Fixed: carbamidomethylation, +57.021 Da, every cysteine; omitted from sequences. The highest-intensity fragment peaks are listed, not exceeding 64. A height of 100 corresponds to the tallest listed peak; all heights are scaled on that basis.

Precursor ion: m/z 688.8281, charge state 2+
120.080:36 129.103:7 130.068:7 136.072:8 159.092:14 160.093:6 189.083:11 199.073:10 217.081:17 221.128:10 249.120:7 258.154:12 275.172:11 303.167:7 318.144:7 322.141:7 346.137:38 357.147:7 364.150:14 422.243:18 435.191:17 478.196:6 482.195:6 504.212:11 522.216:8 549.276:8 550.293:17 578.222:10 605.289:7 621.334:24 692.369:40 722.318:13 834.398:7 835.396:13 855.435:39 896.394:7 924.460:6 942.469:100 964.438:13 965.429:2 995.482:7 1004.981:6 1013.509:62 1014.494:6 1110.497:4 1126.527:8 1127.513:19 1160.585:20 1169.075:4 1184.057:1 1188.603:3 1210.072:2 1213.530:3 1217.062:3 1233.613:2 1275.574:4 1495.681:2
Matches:
1. DTFASYAAQFQK: 99%
PTMs: none | Chemical formula: C63H89N15O20 | Mass error: +0.6 ppm | Backbone bonds with an ion: 9 of 11 | Precursor neutral mass: 1375.642 Da | Stretches of unproven order: D1-T2, Q11-K12
Assigned peaks: y2 (275.172); y3 (422.243); y4 (550.293); y5 (621.334); y6 (692.369); y7 (855.435); y8 (942.469); y9 (1013.509); y10 (1160.585); b2 (217.081); b3 (364.150); b4 (435.191); b5 (522.216); y1-H2O (129.103); y8-H2O (924.460); y9-H2O (995.482); b2-H2O (199.073); b3-H2O (346.137); b5-H2O (504.212); b11-NH3 (1213.530); internal-ASY (322.141); Imm-F (120.080)

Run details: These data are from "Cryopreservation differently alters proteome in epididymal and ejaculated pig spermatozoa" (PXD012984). The sample under study is from Sus scrofa domesticus. Digested with trypsin. MS instrument: TripleTOF 5600.